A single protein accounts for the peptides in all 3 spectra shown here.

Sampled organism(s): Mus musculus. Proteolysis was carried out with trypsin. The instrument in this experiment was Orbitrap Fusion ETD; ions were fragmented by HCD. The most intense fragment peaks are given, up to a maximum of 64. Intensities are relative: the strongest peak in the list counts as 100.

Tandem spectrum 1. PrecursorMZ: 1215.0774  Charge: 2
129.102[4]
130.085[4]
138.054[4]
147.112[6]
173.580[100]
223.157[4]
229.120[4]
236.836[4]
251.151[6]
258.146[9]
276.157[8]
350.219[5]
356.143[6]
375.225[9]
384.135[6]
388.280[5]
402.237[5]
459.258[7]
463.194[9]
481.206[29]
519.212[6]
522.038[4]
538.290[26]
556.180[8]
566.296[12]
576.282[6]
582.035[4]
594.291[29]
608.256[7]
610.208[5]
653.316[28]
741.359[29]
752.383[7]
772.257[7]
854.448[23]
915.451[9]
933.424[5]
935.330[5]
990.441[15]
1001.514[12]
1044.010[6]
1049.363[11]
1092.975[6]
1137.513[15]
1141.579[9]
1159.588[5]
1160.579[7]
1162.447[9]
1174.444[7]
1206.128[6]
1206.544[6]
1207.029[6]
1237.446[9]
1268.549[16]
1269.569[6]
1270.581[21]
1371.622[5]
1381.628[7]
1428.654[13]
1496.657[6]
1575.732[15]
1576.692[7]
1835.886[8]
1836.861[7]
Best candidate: EDVHLFLFGTPEEYVN(deam)YVEK
Confidence in the match: 0.99
Marked peaks:
594.291  b5
481.206  b4
741.359  b6
653.316  y5
538.290  y4
854.448  b7
1270.581  y10
1575.732  y13
1428.654  y12
1001.514  b8
566.296  a5
375.225  y3
1141.579  b10-H2O
258.146  y2-H2O
463.194  b4-H2O
915.451  y7
276.157  y2
1835.886  y15
752.383  y6
147.112  y1
519.212  internal-PEEY
576.282  b5-H2O
251.151  internal-HL
350.219  internal-VHL
1159.588  b10
1371.622  y11
130.085  y1-NH3
129.102  y1-H2O
223.157  internal-HL-CO
229.120  internal-VE

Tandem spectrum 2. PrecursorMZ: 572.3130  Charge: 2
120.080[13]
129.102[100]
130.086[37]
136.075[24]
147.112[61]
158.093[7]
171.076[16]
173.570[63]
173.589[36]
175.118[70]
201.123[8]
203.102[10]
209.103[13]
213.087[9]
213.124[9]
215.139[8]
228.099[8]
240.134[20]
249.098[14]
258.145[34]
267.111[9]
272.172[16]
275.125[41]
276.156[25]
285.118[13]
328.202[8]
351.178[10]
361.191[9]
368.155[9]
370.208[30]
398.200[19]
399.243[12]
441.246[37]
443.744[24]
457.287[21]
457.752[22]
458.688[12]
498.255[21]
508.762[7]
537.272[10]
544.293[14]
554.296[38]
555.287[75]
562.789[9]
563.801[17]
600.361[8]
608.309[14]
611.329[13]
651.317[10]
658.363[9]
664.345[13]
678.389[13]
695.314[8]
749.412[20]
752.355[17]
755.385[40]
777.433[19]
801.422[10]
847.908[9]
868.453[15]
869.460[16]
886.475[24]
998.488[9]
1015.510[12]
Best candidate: KEHAAAFIEK
Confidence in the match: 0.99
Marked peaks:
129.102  y1-H2O
147.112  y1
755.385  b7
130.086  y1-NH3
258.145  b2
276.156  y2
886.475  y8
443.744  y8^2+
240.134  b2-H2O
749.412  y7
563.801  prec-NH3^2+
869.460  y8-NH3
868.453  b8
608.309  b6
120.080  imm F
678.389  y6
1015.510  y9
351.178  internal-HAAA
537.272  b5
998.488  y9-NH3

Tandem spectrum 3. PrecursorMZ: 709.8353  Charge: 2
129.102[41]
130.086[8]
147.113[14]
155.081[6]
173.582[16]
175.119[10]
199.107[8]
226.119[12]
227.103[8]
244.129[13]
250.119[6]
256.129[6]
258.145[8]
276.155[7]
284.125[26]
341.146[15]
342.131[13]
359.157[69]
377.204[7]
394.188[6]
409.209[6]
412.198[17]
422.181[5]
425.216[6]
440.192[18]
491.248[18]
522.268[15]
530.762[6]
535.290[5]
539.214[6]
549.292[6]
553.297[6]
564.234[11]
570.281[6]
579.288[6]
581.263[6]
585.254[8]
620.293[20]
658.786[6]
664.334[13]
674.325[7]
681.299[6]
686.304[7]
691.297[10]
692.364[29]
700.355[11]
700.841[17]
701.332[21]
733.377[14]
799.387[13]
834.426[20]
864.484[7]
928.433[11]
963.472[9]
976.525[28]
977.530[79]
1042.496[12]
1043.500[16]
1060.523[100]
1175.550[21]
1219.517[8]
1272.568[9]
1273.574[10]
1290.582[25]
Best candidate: KDDPETLENTEK
Confidence in the match: 0.99
Marked peaks:
1060.523  y9
359.157  b3
129.102  y1-H2O
1290.582  y11
701.332  prec-NH3^2+
1175.550  y10
620.293  y5
834.426  y7
491.248  y4
700.841  prec-H2O^2+
1043.500  y9-NH3
341.146  b3-H2O
733.377  y6
147.113  y1
799.387  b7
342.131  b3-NH3
244.129  b2
226.119  b2-H2O
928.433  b8
1273.574  b11 M+1
963.472  y8
1272.568  b11
130.086  y1-NH3
227.103  b2-NH3
585.254  b5
258.145  y2-H2O
276.155  y2
686.304  b6
377.204  y3
570.281  internal-PETLE
530.762  y9^2+

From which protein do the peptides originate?
ABPA2 (Scgb1b2, O35176).

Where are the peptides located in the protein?
EDVHLFLFGTPEEYVNYVEK (31-50), KDDPETLENTEK (52-63), KEHAAAFIEK (77-86).

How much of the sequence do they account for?
The covered part amounts to 42 of 93 residues (45%).